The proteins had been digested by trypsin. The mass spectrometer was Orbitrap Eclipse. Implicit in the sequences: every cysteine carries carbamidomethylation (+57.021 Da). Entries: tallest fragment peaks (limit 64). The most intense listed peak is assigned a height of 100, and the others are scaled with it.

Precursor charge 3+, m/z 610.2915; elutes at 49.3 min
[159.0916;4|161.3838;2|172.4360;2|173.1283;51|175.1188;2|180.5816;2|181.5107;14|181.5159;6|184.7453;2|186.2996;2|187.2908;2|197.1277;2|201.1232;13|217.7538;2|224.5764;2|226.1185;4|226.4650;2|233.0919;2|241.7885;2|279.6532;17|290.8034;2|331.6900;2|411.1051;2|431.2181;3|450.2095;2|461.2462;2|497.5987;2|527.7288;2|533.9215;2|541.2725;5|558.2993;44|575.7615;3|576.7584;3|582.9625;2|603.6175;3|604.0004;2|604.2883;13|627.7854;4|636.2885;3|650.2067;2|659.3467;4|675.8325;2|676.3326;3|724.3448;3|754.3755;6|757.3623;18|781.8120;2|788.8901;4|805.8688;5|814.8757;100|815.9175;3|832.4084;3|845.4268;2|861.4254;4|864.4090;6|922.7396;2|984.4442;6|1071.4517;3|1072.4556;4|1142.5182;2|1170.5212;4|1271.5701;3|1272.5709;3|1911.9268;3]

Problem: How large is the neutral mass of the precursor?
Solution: 1827.853 Da, where the mass equals 3 times (m/z − 1.00728).

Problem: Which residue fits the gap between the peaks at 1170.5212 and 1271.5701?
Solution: The observed gap, 101.0489, agrees with the residue mass of threonine (T), 101.0477.

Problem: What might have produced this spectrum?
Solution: TVDYDRFSWTPGQTR
Estimated confidence: near certain

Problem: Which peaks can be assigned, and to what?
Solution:
mz,ion
175.1188,y1
461.2462,y4
558.2993,y5
279.6532,y5++
659.3467,y6
845.4268,y7
675.8325,y11++
757.3623,y12++
814.8757,y13++
864.4090,y14++
201.1232,b2
984.4442,b8
1170.5212,b9
1271.5701,b10
636.2885,b10++
541.2725,y5-NH3
805.8688,y13-H2O++
576.7584,b9-H2O++
173.1283,a2
1142.5182,a9
604.2883,prec-H2O+++
159.0916,imm(W)
676.3326,y11++ M+1
1272.5709,b10 M+1

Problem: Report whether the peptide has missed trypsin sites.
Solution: 1, C-terminal to R6.

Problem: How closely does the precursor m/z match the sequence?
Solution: Theoretical m/z 610.2919; mass error -0.7 ppm.

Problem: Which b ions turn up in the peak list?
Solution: b2, b8, b9 and b10.

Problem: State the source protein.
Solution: Uncharacterized protein (CHLRE_08g384800v5, A8IYZ9), residues 67 to 81.